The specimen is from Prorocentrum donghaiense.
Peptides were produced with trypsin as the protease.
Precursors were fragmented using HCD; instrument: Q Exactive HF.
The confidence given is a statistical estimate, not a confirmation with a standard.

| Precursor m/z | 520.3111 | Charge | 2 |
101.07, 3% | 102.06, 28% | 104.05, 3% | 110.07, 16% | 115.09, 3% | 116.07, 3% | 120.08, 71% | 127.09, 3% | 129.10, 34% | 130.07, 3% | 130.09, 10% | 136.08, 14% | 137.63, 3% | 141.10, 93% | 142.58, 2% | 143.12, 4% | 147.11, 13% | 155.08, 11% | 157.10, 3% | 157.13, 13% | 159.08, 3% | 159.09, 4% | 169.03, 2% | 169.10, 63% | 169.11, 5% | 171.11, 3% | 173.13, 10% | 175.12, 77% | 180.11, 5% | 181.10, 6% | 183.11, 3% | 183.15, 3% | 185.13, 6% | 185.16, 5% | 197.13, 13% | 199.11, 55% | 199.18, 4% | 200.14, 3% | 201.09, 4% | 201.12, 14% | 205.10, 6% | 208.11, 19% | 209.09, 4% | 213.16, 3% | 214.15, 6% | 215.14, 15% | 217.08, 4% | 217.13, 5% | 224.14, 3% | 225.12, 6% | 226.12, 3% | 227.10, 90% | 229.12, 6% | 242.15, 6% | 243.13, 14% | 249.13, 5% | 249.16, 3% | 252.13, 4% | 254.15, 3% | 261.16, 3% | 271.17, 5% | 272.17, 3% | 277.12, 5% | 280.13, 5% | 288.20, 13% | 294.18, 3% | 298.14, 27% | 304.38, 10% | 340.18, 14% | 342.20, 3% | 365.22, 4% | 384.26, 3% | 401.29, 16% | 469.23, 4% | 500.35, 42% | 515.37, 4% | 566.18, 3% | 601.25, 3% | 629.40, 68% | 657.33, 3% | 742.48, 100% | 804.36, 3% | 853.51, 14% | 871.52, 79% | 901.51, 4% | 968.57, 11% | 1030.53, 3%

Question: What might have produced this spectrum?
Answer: APELEVLLR (0.99)

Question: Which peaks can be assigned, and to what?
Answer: y1 = 175.12, y2 = 288.20, y3 = 401.29, y4 = 500.35, y5 = 629.40, y6 = 742.48, y7 = 871.52, y8 = 968.57, b2 = 169.10, b3 = 298.14, y2-NH3 = 271.17, y3-NH3 = 384.26, y7-H2O = 853.51, b3-H2O = 280.13, a2 = 141.10, internal VL-CO = 185.16, internal PE-CO = 199.11, internal EV-CO = 201.12, internal PE-H2O = 209.09, internal VL = 213.16, internal EL-CO = 215.14, internal EL-H2O = 225.12, internal PE = 227.10, internal EV = 229.12, internal EL = 243.13, internal PEL = 340.18, internal LEV = 342.20, internal PELE = 469.23, immonium E = 102.06

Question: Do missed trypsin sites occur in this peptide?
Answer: Count: 0.

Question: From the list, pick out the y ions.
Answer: y1, y2, y3, y4, y5, y6, y7 and y8.

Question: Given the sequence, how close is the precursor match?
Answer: Against the calculated m/z of 520.3109, the error is +0.3 ppm.

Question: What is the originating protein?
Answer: Nucleolar complex protein 2 homolog (PCOR1329_LOCUS15344, A0ABN9QWH6, Prorocentrum cordatum), residues 475 to 483.